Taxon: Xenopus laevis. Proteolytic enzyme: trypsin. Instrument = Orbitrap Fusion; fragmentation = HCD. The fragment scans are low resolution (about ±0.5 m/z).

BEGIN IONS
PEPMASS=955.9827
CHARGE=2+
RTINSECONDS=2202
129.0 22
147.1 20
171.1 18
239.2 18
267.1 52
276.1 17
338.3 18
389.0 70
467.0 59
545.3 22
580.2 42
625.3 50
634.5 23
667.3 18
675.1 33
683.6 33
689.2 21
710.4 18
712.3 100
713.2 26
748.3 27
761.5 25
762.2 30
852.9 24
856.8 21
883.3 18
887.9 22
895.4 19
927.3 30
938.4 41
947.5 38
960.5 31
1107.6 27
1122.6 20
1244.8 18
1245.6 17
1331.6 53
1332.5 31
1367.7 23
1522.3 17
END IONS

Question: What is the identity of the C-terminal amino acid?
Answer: K, lysine.

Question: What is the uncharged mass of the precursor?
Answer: From (m/z − 1.00728) × 2 we get 1909.951 Da.

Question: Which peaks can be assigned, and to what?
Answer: 147.1 [y(1)]; 276.1 [y(2)]; 389.0 [y(3)]; 545.3 [y(5)]; 960.5 [y(9)]; 1107.6 [y(10)]; 1331.6 [y(12)]; 887.9 [y(16) 2+]; 267.1 [b(2)]; 467.0 [b(4)]; 580.2 [b(5)]; 667.3 [b(6)]; 634.5 [b(11) 2+]; 712.3 [b(13) 2+]; 883.3 [b(16) 2+]; 129.0 [y(1)-H2O]; 1332.5 [y(12) iso1]

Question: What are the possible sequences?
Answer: HEEAISHFTQSVGVIEK (secure)

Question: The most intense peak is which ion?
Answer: The signal at m/z 712.3 is annotated b(13) 2+: the first 13 residues (HEEAISHFTQSVG), charge 2+.

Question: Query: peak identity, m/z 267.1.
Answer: The ion observed at m/z 267.1 is b(2). It represents the first 2 residues (HE), charge 1+.